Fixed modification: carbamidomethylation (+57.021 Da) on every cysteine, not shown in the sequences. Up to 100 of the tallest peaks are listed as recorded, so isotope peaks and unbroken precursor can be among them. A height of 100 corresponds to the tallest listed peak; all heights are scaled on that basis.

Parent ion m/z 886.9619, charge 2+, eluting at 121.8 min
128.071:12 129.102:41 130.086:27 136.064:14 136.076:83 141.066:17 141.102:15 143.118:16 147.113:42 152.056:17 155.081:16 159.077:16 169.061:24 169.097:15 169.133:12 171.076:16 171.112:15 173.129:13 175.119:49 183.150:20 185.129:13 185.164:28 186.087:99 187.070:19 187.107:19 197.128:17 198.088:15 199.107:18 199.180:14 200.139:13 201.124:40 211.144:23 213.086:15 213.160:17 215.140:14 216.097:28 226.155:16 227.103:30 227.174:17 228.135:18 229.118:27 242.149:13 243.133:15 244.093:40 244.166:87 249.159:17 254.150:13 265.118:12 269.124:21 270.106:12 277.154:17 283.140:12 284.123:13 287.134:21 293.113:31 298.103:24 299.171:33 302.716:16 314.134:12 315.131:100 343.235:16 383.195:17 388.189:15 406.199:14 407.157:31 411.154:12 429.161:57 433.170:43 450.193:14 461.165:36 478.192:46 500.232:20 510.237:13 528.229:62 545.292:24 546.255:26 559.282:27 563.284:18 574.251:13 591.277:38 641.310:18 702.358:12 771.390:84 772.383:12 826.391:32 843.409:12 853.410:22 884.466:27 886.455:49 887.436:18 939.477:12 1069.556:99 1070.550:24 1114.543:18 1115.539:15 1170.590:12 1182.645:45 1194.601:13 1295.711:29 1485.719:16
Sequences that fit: {"ANEYLIGQLPESDVPK": "firm, 99%"}
Calculated monoisotopic mass: 1771.8992 Da
Explained intensity: 49%
Backbone bonds with an ion: 11 of 15
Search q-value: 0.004
Protein match: Cytochrome b5 heme-binding domain-containing protein (cytb-5.2, O01816)
Position in protein: 74-89
Species: Caenorhabditis elegans
Observed mass: 1771.909 Da
Specificity: one end was not made by the enzyme
Order taken from the database: A1-N2, G7-Q8, P10-E11, S12-D13
Peak labels: y1 147.113, y2 244.166, y3 343.235, y5 545.292, y7 771.390, y8 884.466, y10 1069.556, y11 1182.645, y12 1295.711, b2 186.087, b3 315.131, b4 478.192, b5 591.277, y1-H2O 129.102, y1-NH3 130.086, y2-H2O 226.155, b2-NH3 169.061, b3-NH3 298.103, b4-NH3 461.165, b5-NH3 574.251, a3 287.134, a5 563.284, int(IGQ) 299.171, int(PES) 314.134, int(EYL-H2O) 388.189, int(EYL) 406.199, int(NEY) 407.157, int(PESD) 429.161, int(PESDV) 528.229, Y immonium 136.076, y10 M+1 1070.550

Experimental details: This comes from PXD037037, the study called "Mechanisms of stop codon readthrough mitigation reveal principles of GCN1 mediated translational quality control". The study covers Caenorhabditis elegans and Homo sapiens. The sample was digested using trypsin. Instrument: Q Exactive HF (fragmentation by HCD).